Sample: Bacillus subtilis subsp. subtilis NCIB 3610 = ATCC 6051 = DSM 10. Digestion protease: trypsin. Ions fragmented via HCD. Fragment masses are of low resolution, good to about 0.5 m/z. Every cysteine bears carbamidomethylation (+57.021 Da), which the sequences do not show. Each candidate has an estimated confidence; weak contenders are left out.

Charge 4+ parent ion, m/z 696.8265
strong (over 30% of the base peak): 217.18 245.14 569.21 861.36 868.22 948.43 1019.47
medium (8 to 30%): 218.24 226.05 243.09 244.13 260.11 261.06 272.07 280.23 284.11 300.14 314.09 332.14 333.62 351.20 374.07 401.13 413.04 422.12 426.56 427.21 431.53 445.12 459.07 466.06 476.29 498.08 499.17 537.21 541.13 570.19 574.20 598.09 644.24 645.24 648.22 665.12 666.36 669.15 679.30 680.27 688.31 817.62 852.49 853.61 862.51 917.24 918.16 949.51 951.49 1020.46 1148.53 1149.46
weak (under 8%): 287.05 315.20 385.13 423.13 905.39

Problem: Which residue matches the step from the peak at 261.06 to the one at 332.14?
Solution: The residue mass of alanine (A) is 71.04, which matches the gap of 71.08.

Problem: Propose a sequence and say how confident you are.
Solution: AAHAAFPWVVTWDDHEVENNYANK (prob. 0.99)

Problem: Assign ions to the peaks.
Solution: 243.09 -> y2-H2O, 261.06 -> y2, 280.23 -> b3, 314.09 -> y3-H2O, 332.14 -> y3, 333.62 -> b7++, 351.20 -> b4, 422.12 -> b5, 476.29 -> b9++ or y8++, 569.21 -> b6, 570.19 -> b6 isotope, 645.24 -> y16+++ or b17+++, 648.22 -> b7-H2O, 666.36 -> b7, 817.62 -> y13++, 852.49 -> b8 or y7, 868.22 -> y14++, 905.39 -> y23+++, 917.24 -> y15++ or b16++, 951.49 -> y8 or b9